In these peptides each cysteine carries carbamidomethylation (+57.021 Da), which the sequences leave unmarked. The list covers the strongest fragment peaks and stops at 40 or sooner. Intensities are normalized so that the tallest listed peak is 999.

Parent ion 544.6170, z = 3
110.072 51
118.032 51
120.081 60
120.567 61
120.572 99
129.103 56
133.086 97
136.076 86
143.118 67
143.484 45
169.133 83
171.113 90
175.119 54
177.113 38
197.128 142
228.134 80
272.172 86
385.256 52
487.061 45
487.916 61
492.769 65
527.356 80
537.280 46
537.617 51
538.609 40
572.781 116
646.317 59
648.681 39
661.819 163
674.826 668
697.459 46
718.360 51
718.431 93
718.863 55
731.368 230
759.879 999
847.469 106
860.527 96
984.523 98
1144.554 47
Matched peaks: 110.07 -> imm H | 120.08 -> imm F | 136.08 -> imm Y | 143.12 -> a2 | 171.11 -> b2 | 175.12 -> y1 | 228.13 -> int GIG | 272.17 -> y2 | 385.26 -> y3 | 487.92 -> y11(3+) | 492.77 -> y7(2+) | 538.61 -> precursor-H2O(3+) | 572.78 -> y8(2+) | 646.32 -> y9(2+) | 674.83 -> y10(2+) | 718.43 -> y5 | 731.37 -> y11(2+) | 759.88 -> y12(2+) | 847.47 -> y6 | 984.52 -> y7 | 1144.55 -> y8
Candidates, best first:
#1 IGIGFCHEYK[Acetyl]LPR	likely
Precursor neutral mass: 1630.829 Da

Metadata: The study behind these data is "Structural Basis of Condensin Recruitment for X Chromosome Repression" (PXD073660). In terms of species, the sample is from Caenorhabditis elegans. Sample conditions: treatment: BS3 cross-linking; dose: 0.5 mM BS3; extract: in-gel trypsin digest of cross-linked bands. Protein cleavage by trypsin. The instrument in this experiment was Orbitrap Ascend.